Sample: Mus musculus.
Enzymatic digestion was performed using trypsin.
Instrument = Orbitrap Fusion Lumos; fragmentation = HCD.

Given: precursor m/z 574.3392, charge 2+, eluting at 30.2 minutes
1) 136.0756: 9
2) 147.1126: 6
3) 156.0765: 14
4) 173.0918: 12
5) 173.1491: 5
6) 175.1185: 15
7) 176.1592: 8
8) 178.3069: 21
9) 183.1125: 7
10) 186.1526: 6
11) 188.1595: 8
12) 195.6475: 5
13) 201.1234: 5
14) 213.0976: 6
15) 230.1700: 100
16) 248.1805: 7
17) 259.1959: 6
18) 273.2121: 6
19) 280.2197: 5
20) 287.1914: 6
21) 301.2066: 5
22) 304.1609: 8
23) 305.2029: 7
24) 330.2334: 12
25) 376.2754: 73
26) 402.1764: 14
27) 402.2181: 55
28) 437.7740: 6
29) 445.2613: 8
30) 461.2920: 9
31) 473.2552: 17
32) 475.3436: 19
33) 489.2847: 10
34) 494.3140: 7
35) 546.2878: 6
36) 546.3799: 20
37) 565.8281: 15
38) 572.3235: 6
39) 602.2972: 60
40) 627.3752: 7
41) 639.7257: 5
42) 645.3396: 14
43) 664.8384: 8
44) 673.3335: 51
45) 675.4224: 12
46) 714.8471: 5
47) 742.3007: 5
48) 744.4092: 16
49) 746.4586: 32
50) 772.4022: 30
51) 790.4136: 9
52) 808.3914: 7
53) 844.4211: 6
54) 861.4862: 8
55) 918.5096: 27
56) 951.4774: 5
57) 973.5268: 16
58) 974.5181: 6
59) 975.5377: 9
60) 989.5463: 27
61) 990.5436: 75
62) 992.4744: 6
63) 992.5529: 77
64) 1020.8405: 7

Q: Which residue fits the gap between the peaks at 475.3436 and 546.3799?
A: The interval measures 71.0363 and matches alanine (A), residue mass 71.0371.

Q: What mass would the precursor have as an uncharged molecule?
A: (m/z − 1.00728) × 2 = 1146.664 Da.

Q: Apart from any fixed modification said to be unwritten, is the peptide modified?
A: Yes, it has a TMT 6/10/11-plex tag on the N-terminus and a TMT 6/10/11-plex tag on K7.

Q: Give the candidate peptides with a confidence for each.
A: [+229.1629]-GDAEAVK[+229.1629], secure, 99%

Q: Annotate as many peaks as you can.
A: y1 376.2754 | y2 475.3436 | y3 546.3799 | y4 675.4224 | y5 746.4586 | y6 861.4862 | b1 287.1914 | b2 402.2181 | b3 473.2552 | b4 602.2972 | b5 673.3335 | b6 772.4022 | a1 259.1959 | a3 445.2613 | a5 645.3396 | a6 744.4092 | precursor-NH3^2+ 565.8281 | intact tag 230.1700

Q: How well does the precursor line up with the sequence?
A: The calculated m/z equals 574.3398; accordingly, the error equals -1.0 ppm.

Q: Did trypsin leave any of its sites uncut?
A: No, none.